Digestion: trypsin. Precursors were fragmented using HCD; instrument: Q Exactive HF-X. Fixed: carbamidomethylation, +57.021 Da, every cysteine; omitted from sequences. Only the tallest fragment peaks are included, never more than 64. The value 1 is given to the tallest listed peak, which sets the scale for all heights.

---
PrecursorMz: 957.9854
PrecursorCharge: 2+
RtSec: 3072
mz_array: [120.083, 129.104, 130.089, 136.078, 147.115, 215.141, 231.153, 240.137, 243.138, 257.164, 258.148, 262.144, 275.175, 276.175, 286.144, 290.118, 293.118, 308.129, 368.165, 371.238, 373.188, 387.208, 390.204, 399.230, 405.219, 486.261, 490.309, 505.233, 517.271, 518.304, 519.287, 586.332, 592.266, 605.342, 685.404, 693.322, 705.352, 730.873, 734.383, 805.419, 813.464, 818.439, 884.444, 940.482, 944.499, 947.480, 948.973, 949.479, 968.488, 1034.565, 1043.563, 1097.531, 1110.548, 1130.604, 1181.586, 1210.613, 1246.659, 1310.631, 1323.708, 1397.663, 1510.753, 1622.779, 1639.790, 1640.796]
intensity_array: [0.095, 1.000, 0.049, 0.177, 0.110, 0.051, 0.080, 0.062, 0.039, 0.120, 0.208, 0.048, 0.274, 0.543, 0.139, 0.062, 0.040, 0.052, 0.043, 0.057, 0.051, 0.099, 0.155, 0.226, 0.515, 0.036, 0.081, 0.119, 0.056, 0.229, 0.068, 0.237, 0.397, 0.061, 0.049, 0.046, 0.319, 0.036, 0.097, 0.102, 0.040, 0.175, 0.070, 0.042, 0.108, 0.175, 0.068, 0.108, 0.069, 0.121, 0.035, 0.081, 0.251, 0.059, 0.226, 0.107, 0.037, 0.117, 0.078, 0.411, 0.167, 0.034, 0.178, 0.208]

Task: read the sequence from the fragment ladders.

Converting the precursor at m/z 957.9854 (2+) to neutral mass gives 1913.956 Da.

Stepping through the y ions from the C-terminus, beginning from water plus a proton (19.018):
y1 147.115: +128.097 = K
y2 275.175: +128.060 = Q
y3 390.204: +115.029 = D
y4 505.233: +115.029 = D
y5 592.266: +87.033 = S
y6 705.352: +113.086 = L/I
y7 818.439: +113.087 = L/I
y8 947.480: +129.041 = E
y9 1110.548: +163.068 = Y
y10 1181.586: +71.038 = A
y11 1310.631: +129.045 = E
y12 1397.663: +87.032 = S
y13 1510.753: +113.090 = L/I
y14 1639.790: +129.037 = E
MH+ exceeds the last y ion by 275.17, corresponding to maybe F + K; order not shown

The b ions, taken from the N-terminus, build up from a proton (1.007):
b2 276.175: +275.168 = maybe F + K; order not shown
b3 405.219: +129.044 = E
b4 518.304: +113.085 = L/I
b5 605.342: +87.038 = S
b6 734.383: +129.041 = E
b7 805.419: +71.036 = A
b8 968.488: +163.069 = Y
b9 1097.531: +129.043 = E
b10 1210.613: +113.082 = L/I
b11 1323.708: +113.095 = L/I
b ion 1640.796: +317.088 = residues left unassigned
Delta (MH+ - H2O - last b): 256.16 = maybe K + Q; order not shown

The steps fix <275.168>ELSEAYELLSDDQK, where a mass stands for residues that they leave open. L = Leu or Ile.

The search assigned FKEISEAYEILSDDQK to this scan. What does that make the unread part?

275.168: FK, 275.163 by calculation
Peptide mass: 1913.926 Da (calculated).

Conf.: confident
Interpreted peaks: 129.104 y1-H2O; 276.175 b2; 405.219 b3; 1397.663 y12; 592.266 y5; 705.352 y6; 275.175 y2; 1110.548 y9; 518.304 b4; 1181.586 y10; 1640.796 b14; 258.148 y2-NH3; 1639.790 y14; 136.078 Imm-Y; 818.439 y7; 947.480 y8; 1510.753 y13; 390.204 y3; 257.164 y2-H2O; 505.233 y4; 1310.631 y11; 147.115 y1; 949.479 precursor-NH3²⁺; 1210.613 b10; 805.419 b7; 387.208 b3-H2O; 734.383 b6; 120.083 Imm-F; 490.309 a4; 1097.531 b9; 1323.708 b11; 884.444 y15²⁺; 968.488 b8; 948.973 precursor-H2O²⁺; 519.287 YEIL internal; 605.342 b5; 215.141 EI-CO internal; 130.089 y1-NH3; 293.118 YE internal; 243.138 EI internal; 1622.779 b14-H2O